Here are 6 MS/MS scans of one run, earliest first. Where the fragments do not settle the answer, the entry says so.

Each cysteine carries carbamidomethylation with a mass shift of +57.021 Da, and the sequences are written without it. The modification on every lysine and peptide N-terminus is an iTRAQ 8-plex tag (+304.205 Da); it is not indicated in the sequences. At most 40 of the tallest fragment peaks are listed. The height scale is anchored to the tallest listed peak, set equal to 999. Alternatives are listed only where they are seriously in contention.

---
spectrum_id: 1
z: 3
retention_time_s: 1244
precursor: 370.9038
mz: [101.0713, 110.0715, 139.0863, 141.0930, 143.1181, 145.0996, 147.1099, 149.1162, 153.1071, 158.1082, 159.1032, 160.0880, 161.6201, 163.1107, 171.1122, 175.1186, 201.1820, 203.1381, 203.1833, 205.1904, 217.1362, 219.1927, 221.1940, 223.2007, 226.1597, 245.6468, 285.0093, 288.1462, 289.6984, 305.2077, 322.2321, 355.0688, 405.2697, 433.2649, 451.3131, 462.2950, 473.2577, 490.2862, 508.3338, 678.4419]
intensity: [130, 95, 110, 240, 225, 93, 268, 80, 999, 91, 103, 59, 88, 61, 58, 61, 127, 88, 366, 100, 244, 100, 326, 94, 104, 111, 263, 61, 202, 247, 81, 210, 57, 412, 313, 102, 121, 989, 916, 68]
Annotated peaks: no assignments
Peptide matches: not identified

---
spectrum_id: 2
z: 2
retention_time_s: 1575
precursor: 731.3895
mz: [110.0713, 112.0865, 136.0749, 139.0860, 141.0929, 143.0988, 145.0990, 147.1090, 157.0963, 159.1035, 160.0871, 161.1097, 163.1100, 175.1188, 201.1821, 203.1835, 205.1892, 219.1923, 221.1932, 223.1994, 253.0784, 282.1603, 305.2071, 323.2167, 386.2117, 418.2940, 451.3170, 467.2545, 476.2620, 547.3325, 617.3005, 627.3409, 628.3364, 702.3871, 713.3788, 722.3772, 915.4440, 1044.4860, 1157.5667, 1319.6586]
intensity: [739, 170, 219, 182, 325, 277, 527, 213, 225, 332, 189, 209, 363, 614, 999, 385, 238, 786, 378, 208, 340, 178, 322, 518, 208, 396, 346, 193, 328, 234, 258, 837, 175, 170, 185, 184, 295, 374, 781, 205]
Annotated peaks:
| m/z | ion |
|---|---|
| 175.1188 | y1 +R |
| 476.2620 | y4 +PGF |
| 915.4440 | y9 |
| 1044.4860 | y10 +E |
| 418.2940 | b1 +L |
| 110.0713 | imm. H |
| 112.0865 | imm. R-NH3 |
Peptide matches: {"LESGASHPGFR": "85%"}
Share of listed intensity explained: 21% | Taxon: Penaeus vannamei

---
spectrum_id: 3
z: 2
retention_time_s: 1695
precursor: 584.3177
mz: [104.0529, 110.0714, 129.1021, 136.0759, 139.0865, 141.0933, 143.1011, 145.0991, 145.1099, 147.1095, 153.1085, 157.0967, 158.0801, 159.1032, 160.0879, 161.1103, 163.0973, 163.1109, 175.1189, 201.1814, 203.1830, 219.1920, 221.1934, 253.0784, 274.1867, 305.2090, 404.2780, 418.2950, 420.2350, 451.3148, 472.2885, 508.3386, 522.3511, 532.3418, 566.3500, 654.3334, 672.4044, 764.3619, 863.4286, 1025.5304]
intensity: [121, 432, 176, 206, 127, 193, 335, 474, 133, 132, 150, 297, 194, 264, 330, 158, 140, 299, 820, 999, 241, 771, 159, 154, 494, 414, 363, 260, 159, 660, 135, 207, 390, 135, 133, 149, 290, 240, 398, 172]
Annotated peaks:
| m/z | ion |
|---|---|
| 175.1189 | y1 +R |
| 274.1867 | y2 +V |
| 764.3619 | y6 |
| 404.2780 | b1 +V |
| 104.0529 | imm. M |
Peptide matches: {"VMETEVR": "40%"}

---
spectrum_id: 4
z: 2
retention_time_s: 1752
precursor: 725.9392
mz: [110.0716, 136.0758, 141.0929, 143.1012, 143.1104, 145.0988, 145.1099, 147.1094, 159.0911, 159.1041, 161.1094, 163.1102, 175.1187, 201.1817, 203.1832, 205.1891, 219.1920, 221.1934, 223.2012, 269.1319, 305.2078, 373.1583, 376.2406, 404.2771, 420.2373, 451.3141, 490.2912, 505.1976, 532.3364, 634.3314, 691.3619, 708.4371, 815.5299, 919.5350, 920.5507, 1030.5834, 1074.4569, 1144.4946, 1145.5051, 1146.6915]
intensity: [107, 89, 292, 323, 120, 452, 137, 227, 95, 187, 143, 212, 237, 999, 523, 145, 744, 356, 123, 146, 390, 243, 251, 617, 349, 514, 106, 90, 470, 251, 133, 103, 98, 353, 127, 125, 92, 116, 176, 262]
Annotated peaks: no assignments
Peptide matches: no confident match

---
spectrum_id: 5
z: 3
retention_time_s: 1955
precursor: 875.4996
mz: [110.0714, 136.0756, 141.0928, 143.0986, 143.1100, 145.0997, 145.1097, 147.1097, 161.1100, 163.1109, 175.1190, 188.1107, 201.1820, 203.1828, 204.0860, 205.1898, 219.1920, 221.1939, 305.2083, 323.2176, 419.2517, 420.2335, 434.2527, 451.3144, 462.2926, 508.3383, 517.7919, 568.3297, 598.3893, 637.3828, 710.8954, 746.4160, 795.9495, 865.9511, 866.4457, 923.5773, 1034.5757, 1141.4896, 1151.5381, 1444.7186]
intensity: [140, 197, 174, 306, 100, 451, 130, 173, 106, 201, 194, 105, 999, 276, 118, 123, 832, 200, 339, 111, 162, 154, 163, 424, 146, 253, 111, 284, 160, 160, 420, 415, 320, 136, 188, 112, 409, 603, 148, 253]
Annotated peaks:
| m/z | ion |
|---|---|
| 451.3144 | y1 +K |
| 508.3383 | y2 +G |
| 637.3828 | y3 +E |
| 1034.5757 | y7 |
| 517.7919 | y7^2 |
| 434.2527 | b1 +E |
| 923.5773 | b3 +GK |
| 462.2926 | b3^2 |
| 568.3297 | b5^2 +PD |
| 710.8954 | b8^2 +IGD |
| 746.4160 | b9^2 +A |
| 795.9495 | b10^2 +V |
Peptide matches: {"EGKPDIGDAVPNSVEGK": "90%"}
Share of listed intensity explained: 31% | Taxon: Penaeus vannamei

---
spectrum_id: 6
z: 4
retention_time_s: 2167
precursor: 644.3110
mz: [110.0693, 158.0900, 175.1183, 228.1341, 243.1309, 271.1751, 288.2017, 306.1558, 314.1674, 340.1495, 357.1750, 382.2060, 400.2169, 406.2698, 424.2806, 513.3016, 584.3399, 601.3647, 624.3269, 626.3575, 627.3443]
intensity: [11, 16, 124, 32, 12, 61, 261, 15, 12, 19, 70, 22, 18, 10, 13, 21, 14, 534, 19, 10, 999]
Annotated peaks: no assignments
Peptide matches: unassigned

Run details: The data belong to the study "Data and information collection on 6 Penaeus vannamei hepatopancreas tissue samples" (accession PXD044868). Sampled organism(s): Penaeus vannamei. Sample conditions: material: hepatopancreas; treatment: white spot syndrome virus infection; time: 12 h post infection. Digestion of the proteins employed trypsin. Which instrument? Q Exactive HF.